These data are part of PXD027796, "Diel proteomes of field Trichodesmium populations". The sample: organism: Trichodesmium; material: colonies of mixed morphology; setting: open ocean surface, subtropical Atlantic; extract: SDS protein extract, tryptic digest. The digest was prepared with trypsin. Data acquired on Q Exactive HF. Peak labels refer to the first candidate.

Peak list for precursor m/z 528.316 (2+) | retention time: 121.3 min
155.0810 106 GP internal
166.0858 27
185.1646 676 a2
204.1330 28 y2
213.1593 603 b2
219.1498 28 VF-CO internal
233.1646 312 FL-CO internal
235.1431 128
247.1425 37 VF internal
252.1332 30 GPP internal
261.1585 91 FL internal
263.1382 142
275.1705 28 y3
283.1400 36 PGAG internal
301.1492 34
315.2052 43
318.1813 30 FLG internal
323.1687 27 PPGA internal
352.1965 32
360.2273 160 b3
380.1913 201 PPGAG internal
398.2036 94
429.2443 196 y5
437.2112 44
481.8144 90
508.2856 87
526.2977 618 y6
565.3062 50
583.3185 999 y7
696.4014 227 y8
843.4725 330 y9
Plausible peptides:
  LVFLGPPGAGK | almost certain
PTMs: none
Molecular formula: C51H82N12O12
Calculated mass: 1054.6175 Da
Cleavages seen: 7 of 10
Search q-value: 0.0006
Observed mass: 1054.617 Da
Order not shown by the fragments: L1-V2, P7-G8, G10-K11